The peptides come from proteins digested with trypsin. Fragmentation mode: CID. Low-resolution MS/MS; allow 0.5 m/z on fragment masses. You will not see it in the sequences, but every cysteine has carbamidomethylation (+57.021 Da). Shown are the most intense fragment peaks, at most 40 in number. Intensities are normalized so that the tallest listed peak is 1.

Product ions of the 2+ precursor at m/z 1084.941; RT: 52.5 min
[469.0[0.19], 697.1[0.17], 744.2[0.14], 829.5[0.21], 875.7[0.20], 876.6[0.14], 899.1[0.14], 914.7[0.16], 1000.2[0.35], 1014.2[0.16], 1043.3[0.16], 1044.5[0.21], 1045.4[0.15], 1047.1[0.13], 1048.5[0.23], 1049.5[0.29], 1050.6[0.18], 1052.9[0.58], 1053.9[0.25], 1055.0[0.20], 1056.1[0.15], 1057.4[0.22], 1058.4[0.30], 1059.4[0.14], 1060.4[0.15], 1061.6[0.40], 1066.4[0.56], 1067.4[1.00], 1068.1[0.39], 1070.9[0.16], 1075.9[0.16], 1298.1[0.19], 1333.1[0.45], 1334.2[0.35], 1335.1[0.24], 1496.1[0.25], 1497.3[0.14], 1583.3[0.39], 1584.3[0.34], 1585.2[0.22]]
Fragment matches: 469.0 (y3 or b6-H2O), 697.1 (y5), 899.1 (y7), 1000.2 (y18++), 1014.2 (y8), 1075.9 (prec-H2O++), 1333.1 (y11), 1334.2 (y11 iso1), 1496.1 (y12), 1497.3 (y12 iso1), 1583.3 (y13), 1584.3 (y13 iso1)
Interpretation: GIGDGSVSYGM(ox)DDSDDIYMR 0.90
PTMs: oxidation on M11; Chemical formula: C88H133N23O37S2; Calculated monoisotopic mass: 2167.8674 Da; Cleavages seen: 7 of 19; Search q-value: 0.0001; Measured neutral mass: 2167.867 Da; Order not shown by the fragments: G1-I2, G3-V7, G10-D12, S14-D15, D16-R20